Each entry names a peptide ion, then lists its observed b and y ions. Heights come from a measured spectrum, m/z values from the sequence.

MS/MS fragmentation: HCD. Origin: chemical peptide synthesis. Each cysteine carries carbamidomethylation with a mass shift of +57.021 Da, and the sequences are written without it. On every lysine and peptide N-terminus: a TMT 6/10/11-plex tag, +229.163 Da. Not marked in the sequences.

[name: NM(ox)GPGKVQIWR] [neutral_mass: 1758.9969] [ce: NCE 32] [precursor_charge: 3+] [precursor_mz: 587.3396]
m/z	abundance %	annotation
175.119	100.0	y1
344.213	24.4	b1
361.198	10.5	y2
474.282	7.0	y3
491.249	9.3	b2
529.837	4.7	y6++
530.305	19.8	b6++
558.348	3.5	y7++
579.839	23.3	b7++
602.341	9.3	y4
606.874	30.2	y8++
635.385	54.6	y9++
643.868	64.0	b8++
700.410	61.6	b9++
701.409	14.0	y5
708.903	10.5	y10++
793.450	33.7	b10++
END

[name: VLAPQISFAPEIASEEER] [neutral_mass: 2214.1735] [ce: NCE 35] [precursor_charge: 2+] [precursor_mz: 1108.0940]
m/z	abundance %	annotation
175.119	13.0	y1
304.162	13.0	y2
329.239	65.0	b1
433.204	7.0	y3
442.323	88.0	b2
513.360	100.0	b3
562.247	2.0	y4
610.413	2.0	b4
649.279	5.0	y5
720.316	7.0	y6
738.471	16.0	b5
833.400	13.0	y7
851.555	11.0	b6
851.918	2.0	y15++
938.587	7.0	b7
962.443	2.0	y8
1059.495	31.0	y9
1085.656	7.0	b8
1130.532	17.0	y10
1156.693	15.0	b9
1277.601	12.0	y11
1364.633	33.0	y12
1382.788	3.0	b11
1477.717	14.0	y13
1495.872	2.0	b12
1605.776	5.0	y14
1702.828	83.0	y15
1773.865	21.0	y16
1886.949	20.0	y17
END

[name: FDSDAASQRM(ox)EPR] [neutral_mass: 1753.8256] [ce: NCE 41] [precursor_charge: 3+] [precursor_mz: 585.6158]
m/z	abundance %	annotation
175.119	25.0	y1
272.172	100.0	y2
377.239	5.0	b1
401.214	3.0	y3
492.266	13.0	b2
531.261	2.0	y9++
548.250	1.0	y4
579.298	4.0	b3
604.299	7.0	b9++
694.325	36.0	b4
765.362	11.0	b5
836.399	6.0	b6
923.431	2.0	b7
1051.489	1.0	b8
1263.575	1.0	y11
END

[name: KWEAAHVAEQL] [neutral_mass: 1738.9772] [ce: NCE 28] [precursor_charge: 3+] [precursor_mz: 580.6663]
m/z	abundance %	annotation
132.102	3.2	y1
260.160	17.5	y2
294.218	1.6	b1++
389.203	4.8	y3
451.779	3.2	b3++
460.240	3.2	y4
487.297	1.6	b4++
522.816	19.1	b5++
559.309	3.2	y5
591.345	100.0	b6++
640.879	47.6	b7++
676.398	46.0	b8++
740.919	57.2	b9++
804.949	4.8	b10++
1044.624	1.6	b5
END

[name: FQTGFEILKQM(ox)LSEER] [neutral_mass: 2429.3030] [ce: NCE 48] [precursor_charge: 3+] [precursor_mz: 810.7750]
m/z	abundance %	annotation
175.119	100.0	y1
304.162	77.0	y2
377.239	72.0	b1
433.204	12.0	y3
505.297	44.0	b2
520.236	11.0	y4
606.345	17.0	b3
633.320	16.0	y5
663.366	34.0	b4
761.955	5.0	b9++
810.435	20.0	b5
825.985	2.0	b10++
939.477	35.0	b6
1052.561	9.0	b7
1165.646	4.0	b8
END

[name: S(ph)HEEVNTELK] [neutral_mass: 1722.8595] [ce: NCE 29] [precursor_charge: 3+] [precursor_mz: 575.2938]
m/z	abundance %	annotation
245.184	2.0	y2++
267.617	3.0	b2++
332.139	10.0	b3++
360.229	2.0	y4++
376.276	81.0	y1
396.660	82.0	b4++
397.169	19.0	b1
446.194	39.0	b5++
489.360	100.0	y2
503.216	53.0	b6++
531.306	5.0	y7++
553.740	12.0	b7++
618.261	14.0	b8++
618.402	45.0	y3
663.270	7.0	b3
719.450	33.0	y4
792.313	16.0	b4
833.493	25.0	y5
891.381	11.0	b5
932.561	3.0	y6
1005.424	5.0	b6
END